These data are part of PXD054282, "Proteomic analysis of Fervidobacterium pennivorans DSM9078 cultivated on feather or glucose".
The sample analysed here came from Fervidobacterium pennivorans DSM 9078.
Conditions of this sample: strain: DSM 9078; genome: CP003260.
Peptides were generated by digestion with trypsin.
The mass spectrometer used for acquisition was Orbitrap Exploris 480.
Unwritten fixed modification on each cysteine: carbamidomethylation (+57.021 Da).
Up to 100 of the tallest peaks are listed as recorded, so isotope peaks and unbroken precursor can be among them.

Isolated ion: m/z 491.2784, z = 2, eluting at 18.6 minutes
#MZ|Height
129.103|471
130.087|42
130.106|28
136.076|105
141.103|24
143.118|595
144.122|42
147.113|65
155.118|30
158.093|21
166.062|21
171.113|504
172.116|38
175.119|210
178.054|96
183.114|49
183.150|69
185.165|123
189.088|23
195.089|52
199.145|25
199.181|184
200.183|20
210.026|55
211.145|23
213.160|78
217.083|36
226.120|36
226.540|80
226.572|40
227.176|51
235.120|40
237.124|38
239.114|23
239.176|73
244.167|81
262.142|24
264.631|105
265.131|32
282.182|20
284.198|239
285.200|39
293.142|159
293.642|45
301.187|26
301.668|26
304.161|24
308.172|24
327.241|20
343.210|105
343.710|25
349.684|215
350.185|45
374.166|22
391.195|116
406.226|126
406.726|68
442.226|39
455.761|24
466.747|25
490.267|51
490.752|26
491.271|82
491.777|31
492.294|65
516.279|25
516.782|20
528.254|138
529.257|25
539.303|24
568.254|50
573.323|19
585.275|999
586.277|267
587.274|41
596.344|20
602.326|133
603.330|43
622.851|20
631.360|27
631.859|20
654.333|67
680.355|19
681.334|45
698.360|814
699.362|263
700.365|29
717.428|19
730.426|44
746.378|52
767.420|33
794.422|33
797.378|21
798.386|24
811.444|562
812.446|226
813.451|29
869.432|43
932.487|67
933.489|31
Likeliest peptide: AVIIGHSER
Conf.: very strong, 99%
Theoretical neutral mass: 980.5403 Da; Precursor error: +2.0 ppm; Matched intensity: 70%; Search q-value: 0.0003; Protein match: Triosephosphate isomerase (tpiA, H9UA75); Residues: 79-87; Measured neutral mass: 980.542 Da; Order not shown by the fragments: none
Explained peaks: 175.119 is y1 +R | 304.161 is y2 +E | 391.195 is y3 +S | 528.254 is y4 +H | 264.631 is y4++ | 585.275 is y5 +G | 293.142 is y5++ | 698.360 is y6 +I | 349.684 is y6++ | 811.444 is y7 +I | 406.226 is y7++ | 455.761 is y8++ +V | 171.113 is b2 +AV | 284.198 is b3 +I | 158.093 is y1-NH3 | 374.166 is y3-NH3 | 568.254 is y5-NH3 | 680.355 is y6-H2O | 681.334 is y6-NH3 | 794.422 is y7-NH3 | 143.118 is a2 | 185.165 is VI-CO internal | 189.088 is SE-CO internal | 195.089 is GH internal | 199.181 is II-CO internal | 213.160 is VI internal | 217.083 is SE internal | 227.176 is II internal | 308.172 is IGH internal | 144.122 is a2 iso1 | 172.116 is b2 iso1 | 200.183 is II-CO internal iso1 | 265.131 is y4++ iso1 | 285.200 is b3 iso1 | 293.642 is y5++ iso1 | 350.185 is y6++ iso1 | 406.726 is y7++ iso1 | 529.257 is y4 iso1 | 586.277 is y5 iso1 | 699.362 is y6 iso1 | 700.365 is y6 iso2 | 812.446 is y7 iso1 | 813.451 is y7 iso2